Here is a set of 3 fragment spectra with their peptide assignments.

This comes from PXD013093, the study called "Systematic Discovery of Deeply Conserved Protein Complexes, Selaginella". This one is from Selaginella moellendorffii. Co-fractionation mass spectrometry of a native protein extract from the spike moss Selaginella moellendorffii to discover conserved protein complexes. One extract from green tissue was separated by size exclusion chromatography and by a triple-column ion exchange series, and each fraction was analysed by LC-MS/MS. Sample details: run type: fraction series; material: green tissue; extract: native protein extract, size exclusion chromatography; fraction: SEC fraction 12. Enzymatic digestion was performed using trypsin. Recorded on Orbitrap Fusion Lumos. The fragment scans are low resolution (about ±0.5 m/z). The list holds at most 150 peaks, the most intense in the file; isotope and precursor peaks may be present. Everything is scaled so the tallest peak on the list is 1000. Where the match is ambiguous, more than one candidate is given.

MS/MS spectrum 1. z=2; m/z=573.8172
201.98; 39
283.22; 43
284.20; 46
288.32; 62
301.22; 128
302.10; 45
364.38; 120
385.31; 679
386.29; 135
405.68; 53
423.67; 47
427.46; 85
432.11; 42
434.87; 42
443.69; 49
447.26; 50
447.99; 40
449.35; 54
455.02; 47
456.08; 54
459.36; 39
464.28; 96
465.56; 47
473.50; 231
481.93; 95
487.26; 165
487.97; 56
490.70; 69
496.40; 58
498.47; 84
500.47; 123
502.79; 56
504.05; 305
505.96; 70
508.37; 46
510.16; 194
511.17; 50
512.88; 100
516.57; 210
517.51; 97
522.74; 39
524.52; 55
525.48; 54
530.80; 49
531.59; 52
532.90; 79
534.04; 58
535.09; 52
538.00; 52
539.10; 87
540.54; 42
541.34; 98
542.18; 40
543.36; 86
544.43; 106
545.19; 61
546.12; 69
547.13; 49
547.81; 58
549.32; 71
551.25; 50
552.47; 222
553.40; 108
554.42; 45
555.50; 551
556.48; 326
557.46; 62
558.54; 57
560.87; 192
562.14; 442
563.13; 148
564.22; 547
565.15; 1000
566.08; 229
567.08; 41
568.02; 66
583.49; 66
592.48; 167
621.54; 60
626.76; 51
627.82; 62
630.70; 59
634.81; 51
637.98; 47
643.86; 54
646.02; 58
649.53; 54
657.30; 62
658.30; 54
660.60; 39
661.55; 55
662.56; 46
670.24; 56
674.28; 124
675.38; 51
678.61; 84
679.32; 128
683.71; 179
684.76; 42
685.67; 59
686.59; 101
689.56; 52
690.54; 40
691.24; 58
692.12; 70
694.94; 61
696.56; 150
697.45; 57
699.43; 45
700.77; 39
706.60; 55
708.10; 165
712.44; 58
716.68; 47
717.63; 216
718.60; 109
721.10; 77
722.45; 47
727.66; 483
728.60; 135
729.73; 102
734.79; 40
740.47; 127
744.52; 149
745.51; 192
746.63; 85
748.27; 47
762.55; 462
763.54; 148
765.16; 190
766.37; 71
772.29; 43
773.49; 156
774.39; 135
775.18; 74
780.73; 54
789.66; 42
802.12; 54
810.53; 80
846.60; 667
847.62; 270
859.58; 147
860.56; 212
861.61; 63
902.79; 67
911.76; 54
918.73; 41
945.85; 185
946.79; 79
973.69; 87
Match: NSVYQGIPLR [near certain, 99%]
Elemental formula: C51H83N15O15
Calculated monoisotopic mass: 1145.6193 Da
Intensity explained: 34%
Residues the ladder does not order: N1-S2, L9-R10
Ion assignments:
| m/z | ion |
|---|---|
| 565.15 | parent-H2O^2+ |
| 385.31 | y3 |
| 846.60 | y7 |
| 555.50 | y5 |
| 762.55 | b7 |
| 847.62 | y7 M+1 |
| 473.50 | y8^2+ |
| 745.51 | b7-NH3 |
| 945.85 | y8 |
| 683.71 | y6 |
| 592.48 | b5 |
| 744.52 | b7-H2O |
| 763.54 | b7 M+1 |
| 859.58 | b8 |
| 386.29 | y3 M+1 |
| 301.22 | b3 |
| 464.28 | b4 |
| 746.63 | b7-NH3 M+1 |
| 498.47 | y4 |
| 946.79 | y8 M+1 |
| 288.32 | y2 |
| 649.53 | b6 |
| 447.26 | b4-NH3 |
| 284.20 | b3-NH3 |
| 684.76 | y6 M+1 |

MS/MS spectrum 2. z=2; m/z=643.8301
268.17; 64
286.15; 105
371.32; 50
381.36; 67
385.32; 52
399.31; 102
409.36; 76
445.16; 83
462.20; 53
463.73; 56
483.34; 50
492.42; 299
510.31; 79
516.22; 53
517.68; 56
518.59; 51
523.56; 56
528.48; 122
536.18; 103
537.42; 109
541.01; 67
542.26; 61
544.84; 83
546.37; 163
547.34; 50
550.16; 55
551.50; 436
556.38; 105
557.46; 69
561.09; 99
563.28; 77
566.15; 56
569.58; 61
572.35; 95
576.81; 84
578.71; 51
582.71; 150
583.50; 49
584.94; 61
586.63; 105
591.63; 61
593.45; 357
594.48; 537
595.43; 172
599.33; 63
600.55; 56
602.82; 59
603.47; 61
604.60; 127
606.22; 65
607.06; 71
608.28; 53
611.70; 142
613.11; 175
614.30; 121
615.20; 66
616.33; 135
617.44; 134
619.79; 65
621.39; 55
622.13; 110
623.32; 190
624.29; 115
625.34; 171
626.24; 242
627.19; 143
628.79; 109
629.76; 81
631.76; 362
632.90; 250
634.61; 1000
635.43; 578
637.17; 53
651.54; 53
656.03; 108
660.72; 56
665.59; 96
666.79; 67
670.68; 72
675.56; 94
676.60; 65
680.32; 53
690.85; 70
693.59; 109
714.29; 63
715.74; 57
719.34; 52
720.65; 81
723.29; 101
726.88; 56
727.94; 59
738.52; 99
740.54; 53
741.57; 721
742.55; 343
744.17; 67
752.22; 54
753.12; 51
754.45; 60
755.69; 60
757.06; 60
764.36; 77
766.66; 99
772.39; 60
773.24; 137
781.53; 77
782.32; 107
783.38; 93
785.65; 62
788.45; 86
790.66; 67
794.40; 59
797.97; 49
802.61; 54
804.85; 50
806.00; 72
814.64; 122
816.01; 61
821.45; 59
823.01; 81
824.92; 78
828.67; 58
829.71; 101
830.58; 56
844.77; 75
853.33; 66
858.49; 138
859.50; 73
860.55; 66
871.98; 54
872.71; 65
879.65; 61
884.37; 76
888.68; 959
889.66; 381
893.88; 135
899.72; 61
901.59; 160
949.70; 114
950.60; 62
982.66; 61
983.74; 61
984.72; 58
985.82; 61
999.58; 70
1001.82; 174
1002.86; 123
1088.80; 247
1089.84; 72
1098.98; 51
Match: TPSLFFGQAYR [near certain, 99%]
Elemental formula: C61H87N15O16
Calculated monoisotopic mass: 1285.6455 Da
Intensity explained: 36%
Residues the ladder does not order: Y10-R11
Ion assignments:
| m/z | ion |
|---|---|
| 634.61 | parent-H2O^2+ |
| 888.68 | y7 |
| 741.57 | y6 |
| 594.48 | y5 |
| 889.66 | y7 M+1 |
| 593.45 | y10^2+ |
| 742.55 | y6 M+1 |
| 1088.80 | y9 |
| 1001.82 | y8 |
| 595.43 | y5 M+1 |
| 546.37 | b5 |
| 1002.86 | y8 M+1 |
| 528.48 | b5-H2O |
| 949.70 | b9 |
| 537.42 | y4 |
| 693.59 | b6 |
| 286.15 | b3 |
| 399.31 | b4 |
| 675.56 | b6-H2O |
| 445.16 | y7^2+ |
| 409.36 | y3 |
| 1089.84 | y9 M+1 |
| 381.36 | b4-H2O |
| 950.60 | b9 M+1 |
| 547.34 | b5 M+1 |

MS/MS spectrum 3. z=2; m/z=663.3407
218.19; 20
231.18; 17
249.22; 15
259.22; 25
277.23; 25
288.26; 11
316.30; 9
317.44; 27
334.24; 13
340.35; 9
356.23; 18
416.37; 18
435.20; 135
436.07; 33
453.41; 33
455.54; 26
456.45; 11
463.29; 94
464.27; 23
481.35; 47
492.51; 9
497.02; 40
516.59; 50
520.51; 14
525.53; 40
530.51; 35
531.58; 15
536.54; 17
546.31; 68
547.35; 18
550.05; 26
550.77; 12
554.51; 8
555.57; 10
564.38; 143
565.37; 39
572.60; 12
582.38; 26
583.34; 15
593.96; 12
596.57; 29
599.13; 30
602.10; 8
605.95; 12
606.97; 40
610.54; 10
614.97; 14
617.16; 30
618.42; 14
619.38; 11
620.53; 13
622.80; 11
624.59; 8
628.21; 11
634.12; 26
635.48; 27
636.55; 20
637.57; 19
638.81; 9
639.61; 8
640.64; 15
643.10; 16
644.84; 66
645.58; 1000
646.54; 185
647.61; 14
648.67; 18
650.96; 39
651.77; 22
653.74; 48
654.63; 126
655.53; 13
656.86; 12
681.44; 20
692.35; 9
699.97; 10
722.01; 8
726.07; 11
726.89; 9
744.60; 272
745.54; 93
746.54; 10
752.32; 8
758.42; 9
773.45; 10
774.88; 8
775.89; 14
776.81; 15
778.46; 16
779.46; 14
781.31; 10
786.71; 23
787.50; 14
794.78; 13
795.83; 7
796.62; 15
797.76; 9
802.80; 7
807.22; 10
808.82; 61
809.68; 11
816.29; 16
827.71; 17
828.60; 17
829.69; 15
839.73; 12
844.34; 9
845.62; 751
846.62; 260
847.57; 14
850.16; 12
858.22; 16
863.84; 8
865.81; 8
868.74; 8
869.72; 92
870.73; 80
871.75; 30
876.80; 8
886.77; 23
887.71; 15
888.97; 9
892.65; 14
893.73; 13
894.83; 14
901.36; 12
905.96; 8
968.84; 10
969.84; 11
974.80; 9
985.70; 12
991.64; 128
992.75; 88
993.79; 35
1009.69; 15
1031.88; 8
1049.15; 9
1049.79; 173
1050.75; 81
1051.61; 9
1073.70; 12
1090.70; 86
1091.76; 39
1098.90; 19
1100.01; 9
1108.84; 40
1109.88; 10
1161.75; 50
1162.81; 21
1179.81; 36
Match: EFGFTVDNVVAK [near certain, 99%]
Elemental formula: C61H92N14O19
Calculated monoisotopic mass: 1324.6663 Da
Intensity explained: 64%
Residues the ladder does not order: N8-V9, A11-K12
Ion assignments:
| m/z | ion |
|---|---|
| 645.58 | y6 |
| 845.62 | y8 |
| 744.60 | y7 |
| 846.62 | y8 M+1 |
| 646.54 | y6 M+1 |
| 1049.79 | y10 |
| 564.38 | b5-H2O |
| 991.64 | b9-H2O |
| 654.63 | parent-H2O^2+ |
| 463.29 | b4-H2O |
| 745.54 | y7 M+1 |
| 992.75 | y9 |
| 1090.70 | b10-H2O |
| 1050.75 | y10 M+1 |
| 1161.75 | b11-H2O |
| 481.35 | b4 |
| 1108.84 | b10 |
| 497.02 | y9^2+ |
| 525.53 | y10^2+ |
| 993.79 | y9 M+1 |
| 530.51 | y5 |
| 453.41 | a4 |
| 599.13 | y11^2+ |
| 317.44 | y3 |
| 582.38 | b5 |
| 259.22 | b2-H2O |
| 277.23 | b2 |
| 464.27 | b4-H2O M+1 |
| 218.19 | y2 |
| 531.58 | y5 M+1 |
| 1109.88 | b10 M+1 |